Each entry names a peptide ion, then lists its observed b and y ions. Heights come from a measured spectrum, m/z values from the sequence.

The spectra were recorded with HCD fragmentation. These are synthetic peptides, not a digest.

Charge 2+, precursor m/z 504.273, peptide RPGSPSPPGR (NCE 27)
175.119	12	y1
254.161	9	b2
398.215	7	b4
495.267	100	b5
582.299	18	b6
610.331	7	y6
754.384	9	y8
833.426	17	b9
851.437	49	y9

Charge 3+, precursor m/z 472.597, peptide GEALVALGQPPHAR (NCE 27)
175.119	3	y1
187.071	27	b2
240.638	2	y4^2+
246.156	3	y2
258.108	49	b3
289.164	29	y5^2+
371.193	13	b4
381.704	11	y7^2+
383.215	2	y3
438.246	17	y8^2+
470.261	5	b5
473.764	23	y9^2+
480.268	11	y4
523.299	14	y10^2+
541.298	3	b6
577.320	100	y5
579.841	2	y11^2+
615.359	2	y12^2+
654.382	1	b7
705.379	6	y6
762.401	30	y7
875.485	9	y8
946.522	7	y9
1045.590	1	y10

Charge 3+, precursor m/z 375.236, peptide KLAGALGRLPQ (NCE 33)
147.076	23	y1
242.186	6	b2
244.129	38	y2
313.223	4	b3
342.214	2	y6^2+
357.213	4	y3
370.245	20	b4
384.248	50	b8^2+
406.243	1	y8^2+
440.790	16	b9^2+
441.282	80	b5
489.316	1	b10^2+
513.314	4	y4
570.336	100	y5
611.388	7	b7
683.420	10	y6
754.457	2	y7
767.489	2	b8
811.478	1	y8

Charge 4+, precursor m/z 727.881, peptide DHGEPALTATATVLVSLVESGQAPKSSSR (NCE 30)
175.119	15	y1
253.093	18	b2
331.185	5	y6^2+
349.183	7	y3
360.669	4	b7^2+
366.704	4	y7^2+
411.193	18	b8^2+
436.215	14	y4
439.157	23	b4
446.712	7	b9^2+
459.244	11	y9^2+
497.235	22	b10^2+
502.760	28	y10^2+
564.310	3	y5
567.281	37	y11^2+
583.278	20	b12^2+
607.247	28	b6
616.815	65	y12^2+
632.812	6	b13^2+
661.363	63	y6
673.357	41	y13^2+
689.354	11	b14^2+
716.873	100	y14^2+
720.331	38	b7
732.400	23	y7
766.407	82	y15^2+
782.404	8	b16^2+
821.379	19	b8
822.949	58	y16^2+
860.458	10	y8
872.484	20	y17^2+
892.416	21	b9
917.480	26	y9
923.007	25	y18^2+
958.526	12	y19^2+
993.464	8	b10
996.518	4	b20^2+
1004.512	41	y10
1009.050	9	y20^2+
1064.501	8	b11
1133.555	35	y11
1165.548	4	b12
1232.623	19	y12
1264.617	7	b13
1345.707	6	y13
1432.739	11	y14

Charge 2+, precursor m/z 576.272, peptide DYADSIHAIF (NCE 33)
166.086	71	y1
279.098	100	b2
279.170	5	y2
350.135	13	b3
437.190	2	b8^2+
465.162	3	b4
487.266	42	y4
552.194	4	b5
600.350	4	y5
665.278	2	b6
687.382	9	y6
802.409	19	y7
873.446	52	y8
986.458	11	b9

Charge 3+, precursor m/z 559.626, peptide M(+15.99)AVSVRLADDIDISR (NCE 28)
175.119	18	y1
219.080	25	b2
262.151	4	y2
302.177	1	y5^2+
318.148	21	b3
375.235	12	y3
422.739	2	b8^2+
490.262	17	y4
537.766	4	b10^2+
587.315	10	y10^2+
603.346	13	y5
636.849	13	y11^2+
680.365	100	y12^2+
718.373	9	y6
729.899	79	y13^2+
765.418	33	y14^2+
833.400	7	y7

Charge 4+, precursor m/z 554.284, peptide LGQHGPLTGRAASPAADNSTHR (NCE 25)
171.113	4	b2
175.119	8	y1
207.116	3	y3^2+
250.632	7	y4^2+
299.171	5	b3
307.654	30	y5^2+
312.178	9	y2
365.167	19	y6^2+
400.686	17	y7^2+
413.226	22	y3
436.230	9	b4
448.577	3	b14^3+
472.257	3	b15^3+
493.252	5	b5
500.258	29	y4
509.283	5	b10^2+
528.247	3	y10^2+
534.278	8	b17^3+
572.292	3	b18^3+
574.627	10	y17^3+
580.320	3	b12^2+
593.635	46	y18^3+
601.303	11	b19^3+
614.300	26	y5
623.836	76	b13^2+
639.321	47	y19^3+
680.672	8	b21^3+
707.881	100	b15^2+
729.327	30	y6
743.400	46	b16^2+
756.369	5	y15^2+
800.365	15	y7
800.913	65	b17^2+
857.935	7	b18^2+
871.402	4	y8
901.451	6	b19^2+
951.974	4	b20^2+

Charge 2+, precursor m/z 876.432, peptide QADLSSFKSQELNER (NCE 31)
175.119	17	y1
200.103	17	b2
304.162	5	y2
315.130	37	b3
418.204	14	y3
428.214	13	b4
502.262	8	y8^2+
515.246	6	b5
531.289	21	y4
575.796	6	y9^2+
602.278	4	b6
619.312	11	y10^2+
660.331	16	y5
662.828	21	y11^2+
719.370	34	y12^2+
749.346	4	b7
776.884	32	y13^2+
788.390	21	y6
789.376	4	b14^2+
812.402	17	y14^2+
875.422	100	y7
877.441	3	b8
964.473	2	b9
1003.517	55	y8
1092.532	2	b10
1150.585	35	y9
1221.575	3	b11
1237.617	47	y10
1324.649	51	y11
1437.733	12	y12
1552.760	10	y13

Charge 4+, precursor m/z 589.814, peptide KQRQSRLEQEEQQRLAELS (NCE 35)
106.050	17	y1
219.134	4	y2
428.565	2	b10^3+
471.580	1	b11^3+
513.794	3	b8^2+
577.823	2	b9^2+
608.986	7	b14^3+
628.353	3	b5
642.344	4	b10^2+
646.680	5	b15^3+
670.359	15	b16^3+
706.866	3	b11^2+
713.374	100	b17^3+
751.068	11	b18^3+
770.895	2	b12^2+
834.924	2	b13^2+

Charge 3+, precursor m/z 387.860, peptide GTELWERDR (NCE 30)
159.076	12	b2
175.119	23	y1
223.627	12	y3^2+
288.148	8	y4^2+
290.146	4	y2
381.188	39	y5^2+
437.730	79	y6^2+
446.247	2	y3
502.251	100	y7^2+
552.775	3	y8^2+
575.290	1	y4
761.369	2	y5